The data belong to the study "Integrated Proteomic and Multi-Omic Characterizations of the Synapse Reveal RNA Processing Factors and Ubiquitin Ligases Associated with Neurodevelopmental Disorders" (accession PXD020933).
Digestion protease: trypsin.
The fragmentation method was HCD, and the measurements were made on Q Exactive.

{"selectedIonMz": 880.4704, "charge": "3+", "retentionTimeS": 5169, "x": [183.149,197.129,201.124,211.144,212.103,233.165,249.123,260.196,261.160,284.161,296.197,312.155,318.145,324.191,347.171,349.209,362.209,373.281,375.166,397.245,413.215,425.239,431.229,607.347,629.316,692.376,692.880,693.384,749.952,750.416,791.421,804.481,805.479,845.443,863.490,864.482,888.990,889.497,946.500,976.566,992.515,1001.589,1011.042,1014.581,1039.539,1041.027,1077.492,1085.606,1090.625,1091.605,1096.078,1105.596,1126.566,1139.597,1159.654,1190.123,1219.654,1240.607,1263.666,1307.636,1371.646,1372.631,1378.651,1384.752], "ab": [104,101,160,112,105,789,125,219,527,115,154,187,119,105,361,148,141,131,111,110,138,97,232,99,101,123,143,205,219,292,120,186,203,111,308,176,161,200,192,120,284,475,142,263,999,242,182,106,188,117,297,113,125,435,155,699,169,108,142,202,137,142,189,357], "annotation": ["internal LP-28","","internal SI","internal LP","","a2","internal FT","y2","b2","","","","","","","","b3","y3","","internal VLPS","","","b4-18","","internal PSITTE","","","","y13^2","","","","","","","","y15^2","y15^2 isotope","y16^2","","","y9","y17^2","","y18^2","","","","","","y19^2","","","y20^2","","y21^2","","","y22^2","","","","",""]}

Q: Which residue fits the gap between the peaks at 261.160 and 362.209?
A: The observed gap, 101.049, agrees with the residue mass of threonine (T), 101.048.

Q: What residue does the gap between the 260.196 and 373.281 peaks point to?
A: The step is 113.085; leucine or isoleucine (L/I) has residue mass 113.084 and matches it.

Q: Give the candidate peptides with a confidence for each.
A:
  IFTSIGEDYDERVLPSITTEILK, 99%

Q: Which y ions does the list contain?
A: y2, y3, y9, y13, y15, y16, y17, y18, y19, y20, y21 and y22.